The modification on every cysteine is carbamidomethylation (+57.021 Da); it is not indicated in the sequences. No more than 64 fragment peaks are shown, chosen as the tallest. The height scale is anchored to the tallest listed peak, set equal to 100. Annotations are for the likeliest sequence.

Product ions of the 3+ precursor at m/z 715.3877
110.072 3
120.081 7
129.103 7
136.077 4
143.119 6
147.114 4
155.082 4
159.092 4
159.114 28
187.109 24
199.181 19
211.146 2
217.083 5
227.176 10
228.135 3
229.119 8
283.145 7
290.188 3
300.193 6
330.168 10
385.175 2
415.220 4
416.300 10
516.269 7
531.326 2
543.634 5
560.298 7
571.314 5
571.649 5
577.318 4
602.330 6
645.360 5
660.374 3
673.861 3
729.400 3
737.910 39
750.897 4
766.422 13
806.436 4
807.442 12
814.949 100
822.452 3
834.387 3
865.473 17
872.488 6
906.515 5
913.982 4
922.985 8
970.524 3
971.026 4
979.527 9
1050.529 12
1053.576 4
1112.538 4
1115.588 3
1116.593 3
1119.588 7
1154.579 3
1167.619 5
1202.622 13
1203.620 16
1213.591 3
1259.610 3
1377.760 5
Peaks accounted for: y(1)+ +K (147.114) | y(3)+ +IR (416.300) | y(4)+ +D (531.326) | y(5)+ +E (660.374) | y(6)+ +F (807.442) | y(7)+ +V (906.515) | y(8)+ +F (1053.576) | y(9)+ +N (1167.619) | y(11)+ +PI (1377.760) | y(12)++ +P (737.910) | y(13)++ +G (766.422) | y(14)++ +P (814.949) | y(15)++ +T (865.473) | y(16)++ +D (922.985) | y(17)++ +L (979.527) | b(2)+ +SV (187.109) | b(3)+ +L (300.193) | b(4)+ +D (415.220) | b(5)+ +T (516.269) | y(1)-H2O+ (129.103) | y(12)-NH3++ (729.400) | y(14)-NH3++ (806.436) | y(16)-H2O++ (913.982) | y(17)-H2O++ (970.524) | a(2)+ (159.114) | internal PG (155.082) | internal PI (211.146) | internal DT (217.083) | internal IN (228.135) | internal LD (229.119) | internal LDT (330.168) | F immonium (120.081) | y(17)-H2O++ isotope (971.026)
Candidate: SVLDTPGPPINFVFEDIRK
Match confidence: very strong, 99%
Chemical formula: C99H154N24O29
Monoisotopic mass: 2143.1314 Da
Share of listed intensity explained: 68%
Stretches of unproven order: S1-V2, P9-I10, I17-R18

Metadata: The sample material stems from Homo sapiens. Sample details: clinical group: histologically normal; time: adult; material: heart; extract: basic reversed-phase peptide fractionation; method: basic reversed-phase fractionation, LTQ Orbitrap Velos; fraction: 17. Ions fragmented via HCD.